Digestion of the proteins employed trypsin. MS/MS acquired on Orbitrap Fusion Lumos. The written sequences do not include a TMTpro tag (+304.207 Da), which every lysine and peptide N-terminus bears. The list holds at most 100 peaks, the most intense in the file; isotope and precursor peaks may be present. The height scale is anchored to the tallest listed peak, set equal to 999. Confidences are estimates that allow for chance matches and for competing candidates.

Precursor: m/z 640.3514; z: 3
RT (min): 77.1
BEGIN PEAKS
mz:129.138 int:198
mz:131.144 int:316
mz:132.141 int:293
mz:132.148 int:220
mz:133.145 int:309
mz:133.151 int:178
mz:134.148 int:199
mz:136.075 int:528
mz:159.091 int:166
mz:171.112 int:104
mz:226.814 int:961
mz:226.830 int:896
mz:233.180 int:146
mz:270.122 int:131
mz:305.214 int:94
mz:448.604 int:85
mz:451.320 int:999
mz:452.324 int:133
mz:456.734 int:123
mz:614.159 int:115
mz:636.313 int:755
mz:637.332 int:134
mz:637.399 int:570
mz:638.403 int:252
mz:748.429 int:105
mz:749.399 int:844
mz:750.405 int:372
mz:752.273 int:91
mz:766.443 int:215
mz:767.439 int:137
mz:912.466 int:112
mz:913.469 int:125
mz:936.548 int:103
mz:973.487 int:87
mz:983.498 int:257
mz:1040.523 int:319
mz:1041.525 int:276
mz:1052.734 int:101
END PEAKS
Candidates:
* SEDIYAGIEWK (high)
Chemical formula: C76[13C]14H137N15[15N]4O26
Calculated monoisotopic mass: 1918.0333 Da
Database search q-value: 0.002
Stretches of unproven order: S1-D3
Annotated peaks: reporter (129.138), reporter (131.144), reporter (132.141), reporter (132.148), reporter (133.145), reporter (133.151), reporter (134.148), imm. Y (136.075), imm. W (159.091), GI internal (171.112), tag ion (305.214), y1 (451.320), y1 M+1 (452.324), b3 (636.313), y2 (637.399), y2 M+1 (638.403), y3-H2O (748.429), b4 (749.399), b4 M+1 (750.405), y3 (766.443), b5 (912.466), b5 M+1 (913.469), y5 (936.548), b6 (983.498), b7 (1040.523), b7 M+1 (1041.525)